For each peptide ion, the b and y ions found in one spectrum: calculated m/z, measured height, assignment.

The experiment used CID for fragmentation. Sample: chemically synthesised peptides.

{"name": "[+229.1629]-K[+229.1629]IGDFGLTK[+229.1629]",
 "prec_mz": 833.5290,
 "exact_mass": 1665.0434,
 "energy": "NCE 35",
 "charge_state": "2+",
 "peaks": [[376.276, 13, "y1"], [436.784, 4, "b4^2"], [477.323, 10, "y2"], [538.829, 1, "b6^2"], [587.428, 27, "b1"], [590.407, 3, "y3"], [595.371, 6, "b7^2"], [645.895, 4, "b8^2"], [647.429, 9, "y4"], [700.512, 12, "b2"], [757.534, 8, "b3"], [794.497, 96, "y5"], [872.561, 100, "b4"], [909.524, 3, "y6"], [966.546, 17, "y7"], [1019.629, 4, "b5"], [1076.651, 3, "b6"], [1079.630, 22, "y8"], [1189.734, 10, "b7"], [1290.782, 6, "b8"]]}

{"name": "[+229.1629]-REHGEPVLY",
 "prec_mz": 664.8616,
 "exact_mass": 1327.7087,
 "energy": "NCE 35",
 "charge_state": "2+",
 "peaks": [[295.165, 9, "y2"], [355.201, 6, "b4^2"], [386.271, 9, "b1"], [419.722, 34, "b5^2"], [468.248, 21, "b6^2"], [491.286, 19, "y4"], [515.314, 10, "b2"], [517.783, 93, "b7^2"], [574.325, 100, "b8^2"], [652.373, 9, "b3"], [709.394, 6, "b4"], [814.409, 10, "y7"], [838.437, 48, "b5"], [1034.558, 9, "b7"], [1147.642, 1, "b8"]]}

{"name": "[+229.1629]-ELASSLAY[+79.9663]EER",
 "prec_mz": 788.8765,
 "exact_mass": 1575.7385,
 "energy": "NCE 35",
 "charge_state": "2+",
 "peaks": [[304.162, 60, "y2"], [359.213, 100, "b1"], [374.139, 1, "y5^2"], [433.204, 8, "y3"], [472.297, 89, "b2"], [474.197, 1, "y7^2"], [517.713, 1, "y8^2"], [543.334, 96, "b3"], [630.366, 52, "b4"], [676.234, 27, "y4"], [717.398, 52, "b5"], [747.271, 42, "y5"], [830.482, 48, "b6"], [860.355, 34, "y6"], [901.519, 76, "b7"], [947.387, 58, "y7"], [1034.419, 96, "y8"], [1105.456, 80, "y9"], [1144.549, 34, "b8"], [1218.540, 79, "y10"], [1273.591, 73, "b9"], [1402.634, 51, "b10"]]}

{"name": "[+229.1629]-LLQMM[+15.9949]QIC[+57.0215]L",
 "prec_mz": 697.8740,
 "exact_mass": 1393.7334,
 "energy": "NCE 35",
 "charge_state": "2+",
 "peaks": [[292.133, 44, "y2"], [343.254, 10, "b1"], [405.217, 7, "y3"], [456.338, 22, "b2"], [533.275, 6, "y4"], [584.397, 39, "b3"], [680.311, 23, "y5"], [715.437, 8, "b4"], [811.351, 5, "y6"], [862.473, 11, "b5"], [939.410, 5, "y7"], [990.531, 17, "b6"], [1052.494, 4, "y8"], [1103.615, 100, "b7"]]}

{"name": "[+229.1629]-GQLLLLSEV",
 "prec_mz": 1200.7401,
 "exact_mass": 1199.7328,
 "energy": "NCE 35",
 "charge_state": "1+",
 "peaks": [[415.250, 12, "b2"], [528.334, 26, "b3"], [641.418, 65, "b4"], [754.502, 99, "b5"], [867.586, 100, "b6"], [954.619, 46, "b7"], [1083.661, 61, "b8"]]}

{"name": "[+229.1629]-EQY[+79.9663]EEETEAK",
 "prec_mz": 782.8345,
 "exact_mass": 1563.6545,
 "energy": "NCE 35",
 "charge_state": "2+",
 "peaks": [[289.145, 4, "y5^2"], [347.193, 3, "y3"], [353.666, 1, "y6^2"], [359.213, 18, "b1"], [418.188, 4, "y7^2"], [448.240, 23, "y4"], [487.271, 12, "b2"], [539.702, 5, "y8^2"], [577.283, 18, "y5"], [603.732, 6, "y9^2"], [706.325, 29, "y6"], [730.301, 100, "b3"], [835.368, 4, "y7"], [859.344, 46, "b4"], [988.386, 54, "b5"], [1078.398, 4, "y8"], [1117.429, 62, "b6"], [1206.456, 6, "y9"], [1218.476, 11, "b7"], [1347.519, 38, "b8"], [1418.556, 24, "b9"]]}

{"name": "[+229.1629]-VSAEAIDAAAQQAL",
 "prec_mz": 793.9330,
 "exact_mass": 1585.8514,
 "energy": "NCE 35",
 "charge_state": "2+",
 "peaks": [[329.239, 29, "b1"], [331.198, 14, "y3"], [459.256, 29, "y4"], [487.308, 14, "b3"], [530.293, 57, "y5"], [601.330, 43, "y6"], [616.350, 29, "b4"], [672.367, 86, "y7"], [687.387, 86, "b5"], [800.472, 43, "b6"], [900.479, 29, "y9"], [915.498, 29, "b7"], [986.536, 71, "b8"], [1057.573, 100, "b9"], [1128.610, 86, "b10"], [1256.668, 29, "b11"], [1258.627, 29, "y13"]]}

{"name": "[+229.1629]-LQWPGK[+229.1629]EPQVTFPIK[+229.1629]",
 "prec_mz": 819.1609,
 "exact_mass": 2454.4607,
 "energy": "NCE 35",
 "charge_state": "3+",
 "peaks": [[343.254, 12, "b1"], [376.276, 19, "y1"], [471.313, 26, "b2"], [489.360, 3, "y2"], [579.858, 4, "y8^2"], [584.866, 22, "b6^2"], [586.413, 69, "y3"], [649.387, 85, "b7^2"], [657.392, 33, "b3"], [697.913, 6, "b8^2"], [733.481, 23, "y4"], [754.445, 2, "b4"], [761.943, 45, "b9^2"], [811.466, 10, "b5"], [834.529, 25, "y5"], [851.519, 5, "y11^2"], [862.001, 36, "b11^2"], [900.045, 100, "y12^2"], [933.597, 12, "y6"], [935.535, 42, "b12^2"], [984.061, 4, "b13^2"], [993.085, 31, "y13^2"], [1040.603, 13, "b14^2"], [1057.114, 19, "y14^2"], [1061.656, 2, "y7"], [1158.708, 35, "y8"], [1168.724, 2, "b6"], [1287.751, 4, "y9"], [1297.767, 10, "b7"], [1621.947, 1, "b10"], [1645.009, 1, "y10"]]}

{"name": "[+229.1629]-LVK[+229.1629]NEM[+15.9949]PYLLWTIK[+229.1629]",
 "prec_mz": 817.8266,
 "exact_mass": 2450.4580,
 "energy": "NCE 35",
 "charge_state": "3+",
 "peaks": [[343.254, 4, "b1"], [376.276, 36, "y1"], [457.315, 8, "b4^2"], [489.360, 32, "y2"], [521.837, 52, "b5^2"], [590.407, 68, "y3"], [595.354, 48, "b6^2"], [631.889, 4, "y8^2"], [725.412, 56, "b8^2"], [776.487, 96, "y4"], [781.954, 100, "b9^2"], [799.581, 8, "b3"], [838.497, 60, "b10^2"], [889.571, 52, "y5"], [931.536, 20, "b11^2"], [982.060, 12, "b12^2"], [1002.655, 20, "y6"], [1005.579, 8, "y12^2"], [1038.602, 4, "b13^2"], [1042.666, 4, "b5"], [1189.702, 12, "b6"], [1262.771, 20, "y8"]]}

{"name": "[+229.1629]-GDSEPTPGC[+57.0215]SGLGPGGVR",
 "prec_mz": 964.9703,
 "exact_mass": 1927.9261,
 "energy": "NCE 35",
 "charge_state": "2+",
 "peaks": [[287.192, 2, "b1"], [331.209, 1, "y3"], [402.219, 51, "b2"], [485.283, 5, "y5"], [489.251, 17, "b3"], [508.751, 2, "y11^2"], [542.305, 9, "y6"], [557.277, 2, "y12^2"], [618.293, 73, "b4"], [655.389, 4, "y7"], [656.327, 1, "y14^2"], [712.410, 8, "y8"], [715.346, 6, "b5"], [799.442, 10, "y9"], [816.394, 35, "b6"], [913.446, 1, "b7"], [970.468, 2, "b8"], [1016.494, 5, "y11"], [1113.547, 58, "y12"], [1130.499, 5, "b9"], [1214.595, 4, "y13"], [1217.531, 4, "b10"], [1274.552, 5, "b11"], [1311.647, 100, "y14"], [1387.636, 12, "b12"], [1440.690, 6, "y15"], [1444.658, 9, "b13"], [1527.722, 46, "y16"], [1598.732, 2, "b15"], [1642.749, 3, "y17"], [1655.753, 2, "b16"], [1754.822, 7, "b17"]]}

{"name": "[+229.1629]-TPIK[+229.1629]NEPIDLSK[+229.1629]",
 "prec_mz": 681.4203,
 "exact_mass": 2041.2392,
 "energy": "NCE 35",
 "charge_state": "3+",
 "peaks": [[331.218, 18, "b1"], [376.276, 8, "y1"], [449.810, 7, "b4^2"], [451.281, 3, "y6^2"], [463.308, 14, "y2"], [506.831, 8, "b5^2"], [541.355, 2, "b3"], [571.353, 100, "b6^2"], [576.392, 54, "y3"], [619.879, 9, "b7^2"], [691.419, 14, "y4"], [733.935, 57, "b9^2"], [751.453, 7, "y9^2"], [790.477, 11, "b10^2"], [804.503, 3, "y5"], [833.993, 3, "b11^2"], [856.522, 48, "y11^2"], [898.613, 2, "b4"], [901.556, 45, "y6"], [1012.656, 3, "b5"], [1030.598, 2, "y7"], [1141.698, 4, "b6"], [1144.641, 3, "y8"]]}